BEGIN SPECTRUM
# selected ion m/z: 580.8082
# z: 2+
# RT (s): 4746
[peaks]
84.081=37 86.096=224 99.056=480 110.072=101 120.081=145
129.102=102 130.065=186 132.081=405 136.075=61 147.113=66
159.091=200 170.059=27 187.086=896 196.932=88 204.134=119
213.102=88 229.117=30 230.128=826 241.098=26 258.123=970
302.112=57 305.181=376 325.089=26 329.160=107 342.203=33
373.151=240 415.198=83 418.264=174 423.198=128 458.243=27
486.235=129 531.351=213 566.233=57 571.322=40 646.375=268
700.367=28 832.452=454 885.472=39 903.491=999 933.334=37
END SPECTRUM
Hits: {"AWAWDLLTGK": "near certain"}
Modified residues: none | Formula: C56H81N13O14 | Calculated monoisotopic mass: 1159.6026 Da | Precursor mass error: -0.6 ppm | Intensity explained: 66% | Cleavages seen: 8 of 9 | Taxon: Sordaria macrospora | Neutral mass: 1159.602 Da | Stretches of unproven order: A1-W2
Fragment ions:
ion	m/z
Imm-K-NH3	84.08
Imm-L/I	86.10
y1-H2O	129.10
y1	147.11
Imm-W	159.09
y2	204.13
int. DL	229.12
a2	230.13
b2	258.12
int. WD	302.11
y3	305.18
b3	329.16
int. DLL	342.20
int. AWD	373.15
int. WDL	415.20
y4	418.26
int. AWDL	486.24
y5	531.35
y6	646.38
y7	832.45
y8	903.49

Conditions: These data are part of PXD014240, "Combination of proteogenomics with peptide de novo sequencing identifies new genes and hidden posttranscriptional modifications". The biological material was derived from Sordaria macrospora. Recorded for this sample: strain: R19027 (wild type); genotype: wild type; genome: PRJNA391581; material: mycelium; time: 7 days; medium: BMM liquid medium; method: trypsin digestion, pH 8. Peptides were generated by digestion with trypsin.